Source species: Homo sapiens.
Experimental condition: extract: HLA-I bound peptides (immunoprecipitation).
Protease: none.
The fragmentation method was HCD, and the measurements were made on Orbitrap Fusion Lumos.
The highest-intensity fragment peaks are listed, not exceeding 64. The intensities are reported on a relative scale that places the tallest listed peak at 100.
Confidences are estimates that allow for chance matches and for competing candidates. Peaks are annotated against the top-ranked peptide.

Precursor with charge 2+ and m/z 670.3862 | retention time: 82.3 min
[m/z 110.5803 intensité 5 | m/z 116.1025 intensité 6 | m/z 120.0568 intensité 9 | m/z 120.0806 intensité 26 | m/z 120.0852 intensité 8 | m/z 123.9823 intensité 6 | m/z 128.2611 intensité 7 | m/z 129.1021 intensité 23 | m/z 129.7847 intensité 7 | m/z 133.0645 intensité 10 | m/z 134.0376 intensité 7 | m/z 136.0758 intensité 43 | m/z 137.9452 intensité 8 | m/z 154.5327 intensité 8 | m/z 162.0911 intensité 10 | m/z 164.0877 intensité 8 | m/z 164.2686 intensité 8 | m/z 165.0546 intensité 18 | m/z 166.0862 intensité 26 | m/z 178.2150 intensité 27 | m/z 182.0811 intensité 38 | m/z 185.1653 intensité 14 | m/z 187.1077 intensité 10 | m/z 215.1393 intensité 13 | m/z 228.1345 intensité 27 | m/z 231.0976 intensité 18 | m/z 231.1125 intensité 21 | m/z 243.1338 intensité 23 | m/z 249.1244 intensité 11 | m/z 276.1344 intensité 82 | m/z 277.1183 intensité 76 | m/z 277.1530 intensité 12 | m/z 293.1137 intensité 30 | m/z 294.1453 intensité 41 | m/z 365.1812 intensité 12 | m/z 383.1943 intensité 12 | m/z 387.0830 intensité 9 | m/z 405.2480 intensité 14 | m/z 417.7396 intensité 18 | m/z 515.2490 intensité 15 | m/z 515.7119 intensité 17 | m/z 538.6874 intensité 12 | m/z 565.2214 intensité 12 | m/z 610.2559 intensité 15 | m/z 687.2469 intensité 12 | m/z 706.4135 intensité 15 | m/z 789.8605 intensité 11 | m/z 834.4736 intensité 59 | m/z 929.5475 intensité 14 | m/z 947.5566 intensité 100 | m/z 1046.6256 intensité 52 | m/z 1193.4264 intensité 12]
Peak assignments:
- 166.0862: y_1
- 294.1453: y_2
- 405.2480: b_3
- 706.4135: b_6
- 834.4736: b_7
- 417.7396: b_7++
- 947.5566: b_8
- 1046.6256: b_9
- 276.1344: y_2-H2O
- 277.1183: y_2-NH3
- 929.5475: b_8-H2O
- 215.1393: int LT
- 228.1345: int VQ
- 277.1530: int YL
- 120.0806: imm F
- 136.0758: imm Y
Top hit: KYLTSLQLVQF, probability 85%; KYLSTLQLVQF, probability 10%
These differ by one swap of neighbours.
Modifications: none
Chemical formula: C64H102N14O17
Calculated mass: 1338.7547 Da
Precursor mass error: +2.3 ppm
From protein: Very long chain fatty acid elongase 7 (ELOVL7, A1L3X0)
Location: 205-215
Protein's organism: Homo sapiens
Stretches of unproven order: K1-L3, T4-L6